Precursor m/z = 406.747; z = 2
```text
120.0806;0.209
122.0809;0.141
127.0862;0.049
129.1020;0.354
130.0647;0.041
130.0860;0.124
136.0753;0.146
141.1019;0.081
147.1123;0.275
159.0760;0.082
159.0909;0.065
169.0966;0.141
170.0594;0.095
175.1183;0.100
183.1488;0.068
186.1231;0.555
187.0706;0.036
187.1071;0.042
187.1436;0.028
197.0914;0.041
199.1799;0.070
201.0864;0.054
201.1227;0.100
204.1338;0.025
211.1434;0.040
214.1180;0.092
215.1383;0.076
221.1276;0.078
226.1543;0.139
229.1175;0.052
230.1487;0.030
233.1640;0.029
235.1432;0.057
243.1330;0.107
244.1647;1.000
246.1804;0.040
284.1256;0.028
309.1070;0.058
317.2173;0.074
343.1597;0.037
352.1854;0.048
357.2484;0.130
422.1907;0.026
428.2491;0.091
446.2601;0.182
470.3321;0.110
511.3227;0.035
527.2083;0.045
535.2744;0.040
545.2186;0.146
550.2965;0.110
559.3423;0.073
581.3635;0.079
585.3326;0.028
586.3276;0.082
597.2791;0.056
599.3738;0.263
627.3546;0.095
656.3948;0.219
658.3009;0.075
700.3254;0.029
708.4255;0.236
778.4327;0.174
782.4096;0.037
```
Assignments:
y1-H2O+ 129.1020
y1-NH3+ 130.0860
y1+ 147.1123
a2+ 186.1231
b2-NH3+ 197.0914
b2+ 214.1180
y2-H2O+ 226.1543
y2+ 244.1647
b3+ 343.1597
y3+ 357.2484
y4+ 470.3321
y5-H2O+ 581.3635
y5+ 599.3738
Putative peptide: NVELIPK
Certainty: secure
Formula: C37H65N9O11 | Matched intensity: 44% | Backbone bonds with an ion: 5 of 6 | Observed mass: 811.479 Da

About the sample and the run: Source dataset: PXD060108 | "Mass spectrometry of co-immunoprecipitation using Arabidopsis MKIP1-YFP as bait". Sample from Arabidopsis thaliana. Proteins were digested with trypsin. The peptides were measured on Q Exactive. The software merged each recognised isotope cluster into one peak at charge 1.